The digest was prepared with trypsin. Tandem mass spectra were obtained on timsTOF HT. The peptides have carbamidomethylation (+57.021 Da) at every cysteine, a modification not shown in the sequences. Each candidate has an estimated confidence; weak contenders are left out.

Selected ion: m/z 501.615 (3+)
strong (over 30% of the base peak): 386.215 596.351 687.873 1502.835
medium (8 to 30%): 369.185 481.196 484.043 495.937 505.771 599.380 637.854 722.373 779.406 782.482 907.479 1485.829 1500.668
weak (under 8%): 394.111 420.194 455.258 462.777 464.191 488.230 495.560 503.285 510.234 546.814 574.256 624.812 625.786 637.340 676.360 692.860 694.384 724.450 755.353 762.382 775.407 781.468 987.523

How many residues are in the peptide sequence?
A total of 13 residues.

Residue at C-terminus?
The residue is arginine (R).

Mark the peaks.
- y3, 386.215
- y5, 596.351
- y6, 724.450
- y7, 781.468
- y12^2, 687.873
- b6, 722.373
- y3-17, 369.185
- y10-18^2, 546.814
- b9-17, 987.523
- prec-17^3, 495.937
- prec, 1502.835
- int TYES, 481.196

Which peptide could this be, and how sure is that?
KTYESIGKPLPNR
Conf.: confident

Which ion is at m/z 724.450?
m/z 724.450 is labelled y6, which refers to the last 6 residues (KPLPNR), charge 1+.

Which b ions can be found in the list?
b6.